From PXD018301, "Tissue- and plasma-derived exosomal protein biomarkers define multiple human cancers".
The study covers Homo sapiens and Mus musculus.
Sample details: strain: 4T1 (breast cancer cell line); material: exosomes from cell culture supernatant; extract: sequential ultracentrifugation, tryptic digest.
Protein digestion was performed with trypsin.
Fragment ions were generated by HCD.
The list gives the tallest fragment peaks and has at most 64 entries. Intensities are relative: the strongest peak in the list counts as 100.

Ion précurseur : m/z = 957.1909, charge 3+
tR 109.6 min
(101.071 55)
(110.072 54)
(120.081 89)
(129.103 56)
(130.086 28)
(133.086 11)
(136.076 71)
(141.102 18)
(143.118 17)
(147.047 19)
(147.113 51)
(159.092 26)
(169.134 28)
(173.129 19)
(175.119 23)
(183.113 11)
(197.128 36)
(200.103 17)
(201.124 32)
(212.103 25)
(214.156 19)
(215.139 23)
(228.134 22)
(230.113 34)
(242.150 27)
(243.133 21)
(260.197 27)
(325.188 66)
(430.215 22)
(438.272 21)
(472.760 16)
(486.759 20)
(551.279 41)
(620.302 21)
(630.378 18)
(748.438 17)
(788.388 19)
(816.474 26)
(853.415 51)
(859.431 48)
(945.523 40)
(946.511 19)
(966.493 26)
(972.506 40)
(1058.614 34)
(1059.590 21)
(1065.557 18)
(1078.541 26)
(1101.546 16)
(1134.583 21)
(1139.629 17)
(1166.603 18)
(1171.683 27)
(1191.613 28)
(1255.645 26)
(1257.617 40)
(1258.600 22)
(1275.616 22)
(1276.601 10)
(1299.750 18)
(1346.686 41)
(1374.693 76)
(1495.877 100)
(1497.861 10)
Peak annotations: 147.113 y1, 260.197 y2, 630.378 y5, 816.474 y7, 945.523 y8, 1058.614 y9, 1171.683 y10, 1299.750 y11, 1495.877 y13, 748.438 y13++, 788.388 b7, 859.431 b8, 430.215 b8++, 972.506 b9, 486.759 b9++, 1101.546 b10, 551.279 b10++, 1275.616 b12, 1374.693 b13, 129.103 y1-H2O, 130.086 y1-NH3, 1139.629 y21-H2O++, 1257.617 b12-H2O, 1258.600 b12-NH3, 1346.686 a13, 325.188 int. PVQ, 438.272 int. PVQL, 101.071 immonium Q
Suggested sequence: SSNREITAIESSVPVQLLESVLQELK
Match confidence: firm
PTMs: none | Calculated monoisotopic mass: 2868.5444 Da | Explained intensity: 51% | Protein: Nuclear pore complex protein Nup155 (Nup155, Q99P88) | Position in protein: 690-715 | Taxon: Mus musculus | Observed mass: 2868.551 Da | Residues whose order the peaks leave open: S1-T7, P14-V15, S20-V21, L22-E24